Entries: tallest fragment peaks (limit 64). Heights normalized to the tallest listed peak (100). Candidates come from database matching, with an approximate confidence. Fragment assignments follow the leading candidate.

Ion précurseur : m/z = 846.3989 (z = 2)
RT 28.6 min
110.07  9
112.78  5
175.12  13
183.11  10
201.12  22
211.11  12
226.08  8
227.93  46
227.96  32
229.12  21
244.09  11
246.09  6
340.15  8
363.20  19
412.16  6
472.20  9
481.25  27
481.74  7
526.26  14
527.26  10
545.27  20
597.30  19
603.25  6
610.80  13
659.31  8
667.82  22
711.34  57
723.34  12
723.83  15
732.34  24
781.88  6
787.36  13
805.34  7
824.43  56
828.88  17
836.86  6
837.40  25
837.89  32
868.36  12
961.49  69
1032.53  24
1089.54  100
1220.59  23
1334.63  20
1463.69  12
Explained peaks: y1 175.12 | y3 363.20 | y4 526.26 | y5 597.30 | y6 711.34 | y7 824.43 | y8 961.49 | y8 2+ 481.25 | y9 1032.53 | y10 1089.54 | y10 2+ 545.27 | y11 1220.59 | y11 2+ 610.80 | y12 1334.63 | y12 2+ 667.82 | y13 1463.69 | y13 2+ 732.34 | y14 2+ 781.88 | b2 229.12 | b5 603.25 | b8 868.36 | y12-NH3 2+ 659.31 | y13-H2O 2+ 723.34 | y13-NH3 2+ 723.83 | b2-H2O 211.11 | b3-H2O 340.15 | a2 201.12 | parent-H2O 2+ 837.40 | parent-NH3 2+ 837.89 | internal EN-H2O 226.08 | internal EN 244.09 | internal NM 246.09 | immonium H 110.07
Peptide: EVENMGAHLNAYSTR
Chance of being right: 99%
Not ruled out: none found
Modifications: none
Precursor mass error: +5.9 ppm
Share of listed intensity explained: 81%
Backbone bonds with an ion: 13 of 14
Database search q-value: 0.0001
Protein: Cytochrome b-c1 complex subunit 1, mitochondrial (LOC101719627, G5AVL7)
Location: 112-126
Species: Heterocephalus glaber
Observed mass: 1690.783 Da
Order not shown by the fragments: S13-T14

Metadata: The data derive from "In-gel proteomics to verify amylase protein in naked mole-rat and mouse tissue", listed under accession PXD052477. Species listed for the study: Mus musculus and Heterocephalus glaber. Conditions of this sample: extract: in-gel tryptic digest. Digested with trypsin. Spectra from Orbitrap Exploris 480, fragmentation method HCD.